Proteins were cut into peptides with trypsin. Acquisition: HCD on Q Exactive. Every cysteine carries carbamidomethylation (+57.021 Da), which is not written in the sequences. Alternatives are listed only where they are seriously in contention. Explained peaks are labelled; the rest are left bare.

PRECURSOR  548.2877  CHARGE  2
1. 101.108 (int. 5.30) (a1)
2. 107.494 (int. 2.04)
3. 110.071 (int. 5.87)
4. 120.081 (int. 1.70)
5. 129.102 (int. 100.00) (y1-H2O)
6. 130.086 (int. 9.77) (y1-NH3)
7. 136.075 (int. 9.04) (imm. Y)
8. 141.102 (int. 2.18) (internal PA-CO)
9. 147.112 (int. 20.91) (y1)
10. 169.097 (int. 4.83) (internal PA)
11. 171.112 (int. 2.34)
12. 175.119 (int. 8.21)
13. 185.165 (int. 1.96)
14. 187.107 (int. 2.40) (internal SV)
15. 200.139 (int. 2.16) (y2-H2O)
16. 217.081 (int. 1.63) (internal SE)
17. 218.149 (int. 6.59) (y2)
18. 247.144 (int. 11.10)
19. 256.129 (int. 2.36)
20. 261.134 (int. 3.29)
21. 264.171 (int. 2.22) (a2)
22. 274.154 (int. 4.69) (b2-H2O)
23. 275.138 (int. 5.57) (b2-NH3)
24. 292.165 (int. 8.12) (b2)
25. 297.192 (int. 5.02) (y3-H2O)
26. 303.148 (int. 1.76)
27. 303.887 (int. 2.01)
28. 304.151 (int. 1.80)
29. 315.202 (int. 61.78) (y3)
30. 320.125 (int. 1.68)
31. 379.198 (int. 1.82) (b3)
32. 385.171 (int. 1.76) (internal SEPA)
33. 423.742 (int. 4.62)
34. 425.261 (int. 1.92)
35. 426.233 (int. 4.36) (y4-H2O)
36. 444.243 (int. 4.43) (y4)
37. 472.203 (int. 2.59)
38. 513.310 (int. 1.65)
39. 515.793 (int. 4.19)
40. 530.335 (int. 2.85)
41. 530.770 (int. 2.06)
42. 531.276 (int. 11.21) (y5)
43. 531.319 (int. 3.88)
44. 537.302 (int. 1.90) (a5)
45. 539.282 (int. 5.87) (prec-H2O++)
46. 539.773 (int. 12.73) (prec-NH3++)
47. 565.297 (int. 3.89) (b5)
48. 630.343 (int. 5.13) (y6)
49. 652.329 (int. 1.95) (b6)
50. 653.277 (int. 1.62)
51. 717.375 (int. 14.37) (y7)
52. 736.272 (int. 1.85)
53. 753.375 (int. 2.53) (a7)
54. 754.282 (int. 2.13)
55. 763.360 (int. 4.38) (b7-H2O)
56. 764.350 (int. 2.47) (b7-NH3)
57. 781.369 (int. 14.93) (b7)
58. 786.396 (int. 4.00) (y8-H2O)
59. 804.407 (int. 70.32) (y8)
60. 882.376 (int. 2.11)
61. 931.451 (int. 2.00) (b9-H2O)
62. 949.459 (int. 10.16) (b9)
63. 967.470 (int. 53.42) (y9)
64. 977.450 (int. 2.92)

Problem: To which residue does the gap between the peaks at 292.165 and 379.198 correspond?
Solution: For a gap of 87.033, the match is serine (S), with residue mass 87.032.

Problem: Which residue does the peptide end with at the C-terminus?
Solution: Lysine (K).

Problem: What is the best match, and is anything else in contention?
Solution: KYSSVSEPAK [0.99]

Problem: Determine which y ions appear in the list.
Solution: y1, y2, y3, y4, y5, y6, y7, y8 and y9.

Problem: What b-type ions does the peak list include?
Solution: b2, b3, b5, b6, b7 and b9.

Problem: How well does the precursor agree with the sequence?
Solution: Taking 548.2877 as the calculated m/z, the error equals +0.1 ppm.

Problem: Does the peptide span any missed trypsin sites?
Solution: Yes, 1; the enzyme did not cut after K1.